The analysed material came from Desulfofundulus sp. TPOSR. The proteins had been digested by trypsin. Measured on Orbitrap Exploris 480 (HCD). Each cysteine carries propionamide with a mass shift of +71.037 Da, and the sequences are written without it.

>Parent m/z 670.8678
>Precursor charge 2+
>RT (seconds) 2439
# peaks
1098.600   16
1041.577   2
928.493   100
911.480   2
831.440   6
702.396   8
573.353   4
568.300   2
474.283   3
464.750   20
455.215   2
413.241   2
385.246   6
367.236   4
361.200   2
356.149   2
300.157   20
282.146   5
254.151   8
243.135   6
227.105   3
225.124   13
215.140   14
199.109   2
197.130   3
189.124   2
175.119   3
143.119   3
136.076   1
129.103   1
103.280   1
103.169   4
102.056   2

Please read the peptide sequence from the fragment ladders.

A precursor at m/z 670.8678 with charge 2+ means a neutral mass of 1339.721 Da.

y ions: C-terminus first, starting mass water plus a proton (19.018):
y1 175.119: +156.101 = R
y2 361.200: +186.081 = W
y3 474.283: +113.083 = L/I
y4 573.353: +99.070 = V
y5 702.396: +129.043 = E
y6 831.440: +129.044 = E
y7 928.493: +97.053 = P
y8 1041.577: +113.084 = L/I
y9 1098.600: +57.023 = G
Remaining mass between the last y ion and MH+: 242.13 = possibly E + L/I, or K + N

The b series goes from the N-terminus, and its starting value is a proton (1.007):
b2 243.135: +242.128 = possibly E + L/I, or K + N
b3 300.157: +57.022 = G
b4 413.241: +113.084 = L/I

From these steps alone: (242.128 Da)GLPEEVLWR. Each L may be isoleucine.

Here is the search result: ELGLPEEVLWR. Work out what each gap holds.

Gap 242.128 -> EL (242.127)
The peptide's calculated mass is 1339.714 Da.

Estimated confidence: secure
Matched peaks:
mz,ion
175.119,y1
361.200,y2
474.283,y3
573.353,y4
702.396,y5
831.440,y6
928.493,y7
464.750,y7^2
1041.577,y8
1098.600,y9
243.135,b2
300.157,b3
413.241,b4
225.124,b2-H2O
282.146,b3-H2O
102.056,a1
215.140,a2
385.246,a4
199.109,int(PE-CO)
227.105,int(PE)
356.149,int(PEE)
455.215,int(PEEV)
568.300,int(PEEVL)